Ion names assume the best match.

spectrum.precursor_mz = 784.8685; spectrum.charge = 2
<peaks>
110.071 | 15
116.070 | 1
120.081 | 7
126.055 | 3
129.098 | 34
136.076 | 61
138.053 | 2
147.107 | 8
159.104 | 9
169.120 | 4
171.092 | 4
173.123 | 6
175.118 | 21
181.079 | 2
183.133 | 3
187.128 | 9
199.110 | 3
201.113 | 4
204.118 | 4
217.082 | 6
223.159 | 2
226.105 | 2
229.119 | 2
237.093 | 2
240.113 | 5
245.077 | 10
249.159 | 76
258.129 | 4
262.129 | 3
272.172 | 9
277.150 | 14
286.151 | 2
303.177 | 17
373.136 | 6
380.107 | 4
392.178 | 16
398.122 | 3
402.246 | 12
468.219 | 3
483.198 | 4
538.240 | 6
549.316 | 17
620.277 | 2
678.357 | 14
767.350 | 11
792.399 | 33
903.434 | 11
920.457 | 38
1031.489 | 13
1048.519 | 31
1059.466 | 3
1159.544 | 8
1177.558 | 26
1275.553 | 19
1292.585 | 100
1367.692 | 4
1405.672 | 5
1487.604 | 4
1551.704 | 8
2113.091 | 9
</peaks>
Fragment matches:
y10: 1292.585
a2: 249.159
imm. Y: 136.076
y7: 920.457
y6: 792.399
y8: 1048.519
y9: 1177.558
y1: 175.118
y10-NH3: 1275.553
y2: 303.177
y4: 549.316
b3: 392.178
y5: 678.357
y8-NH3: 1031.489
y3: 402.246
y7-NH3: 903.434
internal DE: 245.077
y9-H2O: 1159.544
imm. F: 120.081
internal DE-CO: 217.082
internal DEQ: 373.136
y11: 1405.672
y2-NH3: 286.151
internal ID: 229.119
Possible peptides:
1) YIDEQQNEFVQR (99%)
PTMs: none | Calculated monoisotopic mass: 1567.7267 Da | Mass error: -2.7 ppm | Intensity explained: 72% | Bonds covered: 11 of 11 | Observed mass: 1567.722 Da | Order not fixed by the main ion series: none

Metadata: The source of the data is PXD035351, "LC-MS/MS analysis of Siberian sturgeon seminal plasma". Sampled organism(s): Acipenser baerii. Sample details: material: seminal plasma; treatment: LH-RH injection. Proteins were cut into peptides with trypsin. Analysis was carried out on Orbitrap Exploris 480.